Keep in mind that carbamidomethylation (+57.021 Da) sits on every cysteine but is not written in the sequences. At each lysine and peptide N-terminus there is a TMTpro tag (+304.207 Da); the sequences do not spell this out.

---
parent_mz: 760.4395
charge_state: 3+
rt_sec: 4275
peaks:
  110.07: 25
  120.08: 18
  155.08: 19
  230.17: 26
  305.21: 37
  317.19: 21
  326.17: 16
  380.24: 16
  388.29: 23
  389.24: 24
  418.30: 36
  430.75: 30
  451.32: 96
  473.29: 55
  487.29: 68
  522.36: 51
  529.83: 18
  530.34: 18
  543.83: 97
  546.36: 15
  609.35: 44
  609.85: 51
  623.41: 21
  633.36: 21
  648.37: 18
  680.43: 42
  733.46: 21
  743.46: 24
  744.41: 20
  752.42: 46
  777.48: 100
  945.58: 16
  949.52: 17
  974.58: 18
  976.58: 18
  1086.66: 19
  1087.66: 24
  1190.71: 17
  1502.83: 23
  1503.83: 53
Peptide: RGDINLLMLGDPGTAK (99%)
Modified residues: only the fixed ones | Molecular formula: C87[13C]14H173N23[15N]4O29S | Intensity explained: 62% | Cleavages seen: 11 of 15 | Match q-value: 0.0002 | Taxon: Homo sapiens | Residues whose order the peaks leave open: R1-D3, I4-N5, G10-D11
Fragment ions:
- 155.08: int(PG)
- 305.21: whole tag
- 317.19: b3++
- 380.24: y5-H2O++
- 389.24: y5++
- 430.75: b5++
- 451.32: y1
- 487.29: b6++
- 522.36: y2
- 543.83: b7++
- 609.35: b8++
- 609.85: b8++ isotope
- 623.41: y3
- 633.36: b3
- 680.43: y4
- 777.48: y5
- 949.52: y7
- 1086.66: b7
- 1087.66: b7 isotope
- 1502.83: b11

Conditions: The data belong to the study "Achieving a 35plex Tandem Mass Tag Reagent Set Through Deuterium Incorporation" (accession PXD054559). The analysed material came from Homo sapiens. Sample conditions: material: cells. Digested with trypsin. MS2 fragmentation method: HCD.